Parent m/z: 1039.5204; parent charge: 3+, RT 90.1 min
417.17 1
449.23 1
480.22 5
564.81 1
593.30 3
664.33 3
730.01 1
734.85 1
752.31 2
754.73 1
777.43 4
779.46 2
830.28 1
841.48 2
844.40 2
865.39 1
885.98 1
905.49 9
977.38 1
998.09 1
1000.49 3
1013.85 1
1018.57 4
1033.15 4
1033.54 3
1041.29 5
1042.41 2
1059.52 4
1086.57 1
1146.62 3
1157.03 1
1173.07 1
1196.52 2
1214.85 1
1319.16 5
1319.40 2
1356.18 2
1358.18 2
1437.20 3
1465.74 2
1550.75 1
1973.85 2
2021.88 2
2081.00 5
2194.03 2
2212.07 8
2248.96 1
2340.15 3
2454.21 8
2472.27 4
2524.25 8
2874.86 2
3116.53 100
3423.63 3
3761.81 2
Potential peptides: {"VSSELEQARPQTSGEEELQLQLALAM[Oxidation]SR": 0.90}
Calculated monoisotopic mass: 3115.5456 Da
Matched intensity: 74%
Cleavages seen: 11 of 27
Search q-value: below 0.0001
Species: Homo sapiens
Stretches of unproven order: V1-S2, S3-E6, Q7-A8, P10-L18, A25-R28
Interpreted peaks: y4 = 480.22, y10-H2O++ = 564.81, y5 = 593.30, y6 = 664.33, y7 = 777.43, b8 = 844.40, y8 = 905.49, b9 = 1000.49, y9 = 1018.57, y10 = 1146.62, b24++ = 1319.16, y26++ = 1465.74, b19-H2O = 2081.00, b20-H2O = 2194.03, b20 = 2212.07, b21 = 2340.15, y22-H2O = 2454.21, y22 = 2472.27, b23 = 2524.25, p = 3116.53

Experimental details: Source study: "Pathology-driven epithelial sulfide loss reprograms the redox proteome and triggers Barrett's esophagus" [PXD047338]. Taxon: Homo sapiens. Cleavage enzyme: trypsin. Instrument: timsTOF Pro 2.